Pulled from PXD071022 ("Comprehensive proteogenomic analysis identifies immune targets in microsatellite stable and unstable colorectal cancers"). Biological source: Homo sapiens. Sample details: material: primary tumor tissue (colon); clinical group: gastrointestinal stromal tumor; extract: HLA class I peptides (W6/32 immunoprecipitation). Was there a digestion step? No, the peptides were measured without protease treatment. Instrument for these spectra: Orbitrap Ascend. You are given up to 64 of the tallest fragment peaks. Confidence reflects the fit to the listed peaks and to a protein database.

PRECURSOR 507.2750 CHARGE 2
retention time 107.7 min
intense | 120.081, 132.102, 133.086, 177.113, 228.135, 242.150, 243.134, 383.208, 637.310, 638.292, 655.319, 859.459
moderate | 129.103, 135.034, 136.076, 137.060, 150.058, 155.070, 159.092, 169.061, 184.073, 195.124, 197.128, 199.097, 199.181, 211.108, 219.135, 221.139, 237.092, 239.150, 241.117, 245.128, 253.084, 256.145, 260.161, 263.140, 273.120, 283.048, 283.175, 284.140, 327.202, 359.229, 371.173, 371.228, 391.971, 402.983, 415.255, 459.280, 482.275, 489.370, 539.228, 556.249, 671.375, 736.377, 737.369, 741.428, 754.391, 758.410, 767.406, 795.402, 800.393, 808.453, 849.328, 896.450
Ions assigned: 242.150 -> y2-H2O | 243.134 -> y2-NH3 | 638.292 -> b6-NH3 | 655.319 -> b6 | 637.310 -> b6-H2O | 383.208 -> int(PWV) | 132.102 -> y1 | 371.173 -> int(SPW) | 327.202 -> int(VVQ) | 260.161 -> y2 | 737.369 -> b7-NH3 | 741.428 -> y6 | 359.229 -> y3 | 482.275 -> int(PWVV) | 754.391 -> b7 | 539.228 -> b5-NH3 | 273.120 -> b3 | 736.377 -> b7-H2O | 169.061 -> b2-NH3 | 159.092 -> imm. W | 556.249 -> b5
Likeliest peptide: ANSPWVVQL (99%)
Calculated mass: 1012.5342 Da; Intensity explained: 41%; Cleavages seen: 5 of 8; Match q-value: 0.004; Residues whose order the peaks leave open: A1-S3, P4-W5